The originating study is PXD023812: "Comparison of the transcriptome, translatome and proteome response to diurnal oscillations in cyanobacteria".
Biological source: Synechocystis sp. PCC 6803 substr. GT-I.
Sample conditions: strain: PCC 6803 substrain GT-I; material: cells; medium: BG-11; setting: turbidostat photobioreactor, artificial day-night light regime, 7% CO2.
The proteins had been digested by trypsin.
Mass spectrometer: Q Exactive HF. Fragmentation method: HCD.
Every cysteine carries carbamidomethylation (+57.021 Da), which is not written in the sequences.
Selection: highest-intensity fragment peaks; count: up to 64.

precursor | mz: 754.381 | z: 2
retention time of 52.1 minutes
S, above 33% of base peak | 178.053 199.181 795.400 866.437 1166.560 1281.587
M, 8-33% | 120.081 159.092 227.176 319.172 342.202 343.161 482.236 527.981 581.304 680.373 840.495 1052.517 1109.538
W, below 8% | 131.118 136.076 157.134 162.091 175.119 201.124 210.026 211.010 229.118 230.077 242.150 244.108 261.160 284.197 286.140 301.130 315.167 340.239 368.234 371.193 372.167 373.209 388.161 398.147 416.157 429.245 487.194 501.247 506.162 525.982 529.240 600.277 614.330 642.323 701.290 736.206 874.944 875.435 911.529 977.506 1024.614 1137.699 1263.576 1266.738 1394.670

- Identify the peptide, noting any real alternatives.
  1) LIDGGWADVVYGSR (near certain)

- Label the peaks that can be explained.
  a2+ = 199.181, y12+ = 1281.587, y8+ = 866.437, y11+ = 1166.560, y7+ = 795.400, y6+ = 680.373, y9+ = 1052.517, b2+ = 227.176, y5+ = 581.304, y4+ = 482.236, y10+ = 1109.538, W immonium = 159.092, y3+ = 319.172, int(IDGG) = 343.161, b3+ = 342.202, y1+ = 175.119, int(DGGW) = 416.157, int(DGG) = 230.077, Y immonium = 136.076, a6+ = 614.330, int(IDG) = 286.140, y13+ = 1394.670, y12-H2O+ = 1263.576, int(ID-CO) = 201.124, int(ID) = 229.118, int(GGW) = 301.130, b6+ = 642.323, int(GW) = 244.108, int(GGWA) = 372.167

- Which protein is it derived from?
  Sll1020 protein (sll1020, P72930), residues 167 to 180.